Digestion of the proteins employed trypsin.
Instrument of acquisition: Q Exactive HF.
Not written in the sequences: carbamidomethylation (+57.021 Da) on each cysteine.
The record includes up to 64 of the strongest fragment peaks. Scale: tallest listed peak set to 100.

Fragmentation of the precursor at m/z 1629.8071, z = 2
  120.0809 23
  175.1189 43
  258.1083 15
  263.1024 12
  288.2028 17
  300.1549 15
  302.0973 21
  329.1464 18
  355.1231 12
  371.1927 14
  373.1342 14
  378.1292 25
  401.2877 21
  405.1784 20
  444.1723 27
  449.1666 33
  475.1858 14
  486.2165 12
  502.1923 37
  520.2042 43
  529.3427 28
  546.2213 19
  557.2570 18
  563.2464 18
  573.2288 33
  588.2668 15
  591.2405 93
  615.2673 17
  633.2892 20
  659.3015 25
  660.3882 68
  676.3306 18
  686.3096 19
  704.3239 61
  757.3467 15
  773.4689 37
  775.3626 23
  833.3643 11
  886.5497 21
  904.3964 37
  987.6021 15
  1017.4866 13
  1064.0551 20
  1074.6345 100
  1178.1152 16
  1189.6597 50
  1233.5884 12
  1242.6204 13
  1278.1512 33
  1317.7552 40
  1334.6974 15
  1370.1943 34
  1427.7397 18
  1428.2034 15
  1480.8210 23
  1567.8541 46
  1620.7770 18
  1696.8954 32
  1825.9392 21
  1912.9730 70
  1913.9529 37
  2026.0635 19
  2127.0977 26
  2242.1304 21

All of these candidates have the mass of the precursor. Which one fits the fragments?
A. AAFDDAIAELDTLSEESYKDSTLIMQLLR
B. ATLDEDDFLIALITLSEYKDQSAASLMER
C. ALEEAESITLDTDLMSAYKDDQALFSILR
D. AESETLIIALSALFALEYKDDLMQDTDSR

Candidate A, AAFDDAIAELDTLSEESYKDSTLIMQLLR.

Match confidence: 99%
Peak assignments: y1 = 175.1189, y2 = 288.2028, y3 = 401.2877, y4 = 529.3427, y5 = 660.3882, y6 = 773.4689, y7 = 886.5497, y8 = 987.6021, y9 = 1074.6345, y10 = 1189.6597, y11 = 1317.7552, y12 = 1480.8210, y13 = 1567.8541, y14 = 1696.8954, y15 = 1825.9392, y16 = 1912.9730, y17 = 2026.0635, y18 = 2127.0977, y18++ = 1064.0551, y19 = 2242.1304, y20++ = 1178.1152, y21++ = 1242.6204, y22++ = 1278.1512, y23++ = 1334.6974, y25++ = 1427.7397, b4 = 405.1784, b5 = 520.2042, b6 = 591.2405, b7 = 704.3239, b8 = 775.3626, b9 = 904.3964, b10 = 1017.4866, b5-H2O = 502.1923, b6-H2O = 573.2288, b7-H2O = 686.3096, b8-H2O = 757.3467, a6 = 563.2464, a7 = 676.3306, internal-FD = 263.1024, internal-DAI = 300.1549, internal-DDA = 302.0973, internal-DAIA = 371.1927, internal-FDD = 378.1292, internal-AFDD = 449.1666, Imm-F = 120.0809